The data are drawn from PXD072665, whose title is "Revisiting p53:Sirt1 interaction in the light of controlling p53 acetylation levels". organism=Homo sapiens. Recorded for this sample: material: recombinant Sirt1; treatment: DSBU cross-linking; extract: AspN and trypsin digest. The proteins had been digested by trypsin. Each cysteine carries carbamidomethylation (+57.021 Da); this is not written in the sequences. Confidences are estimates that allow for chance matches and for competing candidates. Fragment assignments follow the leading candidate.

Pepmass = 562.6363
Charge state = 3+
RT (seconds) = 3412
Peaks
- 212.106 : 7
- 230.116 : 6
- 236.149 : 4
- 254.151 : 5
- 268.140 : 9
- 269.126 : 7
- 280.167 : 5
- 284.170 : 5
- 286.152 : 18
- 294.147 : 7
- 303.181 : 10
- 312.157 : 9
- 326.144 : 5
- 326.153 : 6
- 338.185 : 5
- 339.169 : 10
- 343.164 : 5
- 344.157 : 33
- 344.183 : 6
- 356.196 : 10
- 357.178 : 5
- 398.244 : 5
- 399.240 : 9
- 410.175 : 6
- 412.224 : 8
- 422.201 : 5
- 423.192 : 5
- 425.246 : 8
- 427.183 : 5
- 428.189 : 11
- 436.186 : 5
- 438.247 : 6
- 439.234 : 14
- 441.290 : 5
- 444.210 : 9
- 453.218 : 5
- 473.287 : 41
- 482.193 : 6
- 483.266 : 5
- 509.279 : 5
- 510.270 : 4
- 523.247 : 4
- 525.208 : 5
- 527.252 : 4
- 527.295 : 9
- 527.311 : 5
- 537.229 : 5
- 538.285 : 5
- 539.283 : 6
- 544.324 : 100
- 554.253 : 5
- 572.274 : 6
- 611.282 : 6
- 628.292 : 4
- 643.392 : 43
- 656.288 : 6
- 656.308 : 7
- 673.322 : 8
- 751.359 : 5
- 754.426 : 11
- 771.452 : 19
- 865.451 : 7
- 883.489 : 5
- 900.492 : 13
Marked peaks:
ion	m/z
y2	303.181
y4	473.287
y5	544.324
y6	643.392
y7	771.452
y8	900.492
b2	230.116
b3	344.157
b5	572.274
b6	673.322
y2-NH3	286.152
y3-NH3	399.240
y5-NH3	527.295
y7-NH3	754.426
b2-H2O	212.106
b3-H2O	326.144
b4-H2O	439.234
b5-H2O	554.253
b6-NH3	656.288
internal EQV-H2O	339.169
internal NID	343.164
internal TLE	344.183
internal QNI	356.196
internal EQV	357.178
internal NIDT	444.210
ID: TQNIDTLEQVAGIQR (prob. 99%)
PTMs: none; Calculated monoisotopic mass: 1684.8744 Da; Mass error: +7.5 ppm; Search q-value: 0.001; Measured neutral mass: 1684.887 Da; Specificity: one end was not made by the enzyme; Order not shown by the fragments: T1-Q2, I4-D5, G12-I13, Q14-R15